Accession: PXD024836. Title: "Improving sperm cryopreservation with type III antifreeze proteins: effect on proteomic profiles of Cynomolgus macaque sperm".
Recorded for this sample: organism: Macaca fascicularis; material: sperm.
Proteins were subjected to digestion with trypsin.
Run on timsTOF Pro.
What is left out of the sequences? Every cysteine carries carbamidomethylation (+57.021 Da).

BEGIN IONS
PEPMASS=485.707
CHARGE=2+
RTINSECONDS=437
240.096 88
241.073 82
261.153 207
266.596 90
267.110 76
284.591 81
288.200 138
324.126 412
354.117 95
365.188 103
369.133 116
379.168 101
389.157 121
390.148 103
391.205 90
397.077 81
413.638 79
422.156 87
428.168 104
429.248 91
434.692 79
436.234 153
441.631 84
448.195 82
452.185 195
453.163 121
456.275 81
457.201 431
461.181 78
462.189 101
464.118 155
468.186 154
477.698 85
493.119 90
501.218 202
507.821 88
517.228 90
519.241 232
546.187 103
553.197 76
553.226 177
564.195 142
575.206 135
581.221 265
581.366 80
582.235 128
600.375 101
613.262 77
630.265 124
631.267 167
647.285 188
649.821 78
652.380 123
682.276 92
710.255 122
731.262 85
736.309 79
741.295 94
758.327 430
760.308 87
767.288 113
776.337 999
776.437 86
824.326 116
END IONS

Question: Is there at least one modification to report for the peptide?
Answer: Negative.

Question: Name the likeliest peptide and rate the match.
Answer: GHEQEEGGK
Certainty: 99%
Close rivals: none

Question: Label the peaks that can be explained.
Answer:
776.337	y7
457.201	y8^2
758.327	y7-18
324.126	b3
581.221	b5
519.241	y5
261.153	y3
501.218	y5-18
452.185	b4
647.285	y6
564.195	b5-17
630.265	y6-17
710.255	b6
824.326	b8
767.288	b7
682.276	a6
448.195	y8-18^2

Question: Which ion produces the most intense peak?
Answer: You are looking at y7 at m/z 776.337, which corresponds to the last 7 residues (EQEEGGK), charge 1+.

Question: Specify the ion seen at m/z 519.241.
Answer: m/z 519.241 is due to y5, that is, the last 5 residues (EEGGK), charge 1+.

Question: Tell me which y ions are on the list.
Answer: y3, y5, y6, y7 and y8.